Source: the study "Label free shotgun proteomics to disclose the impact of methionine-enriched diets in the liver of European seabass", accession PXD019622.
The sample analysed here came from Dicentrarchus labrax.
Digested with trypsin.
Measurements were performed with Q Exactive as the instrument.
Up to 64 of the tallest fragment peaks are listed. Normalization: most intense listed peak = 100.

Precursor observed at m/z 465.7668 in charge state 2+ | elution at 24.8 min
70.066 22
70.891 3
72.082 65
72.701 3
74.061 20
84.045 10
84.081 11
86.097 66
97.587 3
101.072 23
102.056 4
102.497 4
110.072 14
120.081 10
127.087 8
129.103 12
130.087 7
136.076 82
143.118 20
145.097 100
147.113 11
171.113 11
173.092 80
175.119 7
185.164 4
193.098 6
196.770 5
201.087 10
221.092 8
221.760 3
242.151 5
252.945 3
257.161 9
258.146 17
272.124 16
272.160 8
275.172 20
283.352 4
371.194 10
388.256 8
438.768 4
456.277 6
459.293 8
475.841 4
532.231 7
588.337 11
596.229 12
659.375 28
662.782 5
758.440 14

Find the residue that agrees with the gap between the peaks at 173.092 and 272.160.
The step is 99.068; valine (V) has residue mass 99.068 and matches it.

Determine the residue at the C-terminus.
Lysine (K).

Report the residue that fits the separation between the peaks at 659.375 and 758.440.
The residue matching the gap of 99.065 is valine (V), residue mass 99.068.

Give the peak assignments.
147.113,y1+ +K
275.172,y2+ +Q
388.256,y3+ +I
459.293,y4+ +A
588.337,y5+ +E
659.375,y6+ +A
758.440,y7+ +V
173.092,b2+ +TA
272.160,b3+ +V
129.103,y1-H2O+
130.087,y1-NH3+
257.161,y2-H2O+
258.146,y2-NH3+
74.061,a1+
145.097,a2+
143.118,internal AV-CO
171.113,internal AV
201.087,internal AE
242.151,internal IQ
272.124,internal AEA
371.194,internal AVAE
72.082,Imm-V
84.045,Imm-E-H2O
84.081,Imm-K-NH3
86.097,Imm-L/I
101.072,Imm-Q
102.056,Imm-E

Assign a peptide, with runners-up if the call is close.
{"TAVAEAIQK": "very strong"}

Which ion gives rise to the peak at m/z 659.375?
The peak at m/z 659.375 is y6+: the last 6 residues (AEAIQK), charge 1+.

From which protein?
Ribulose-phosphate 3-epimerase (rpe, A0A8C4P0E6), residues 224 to 232.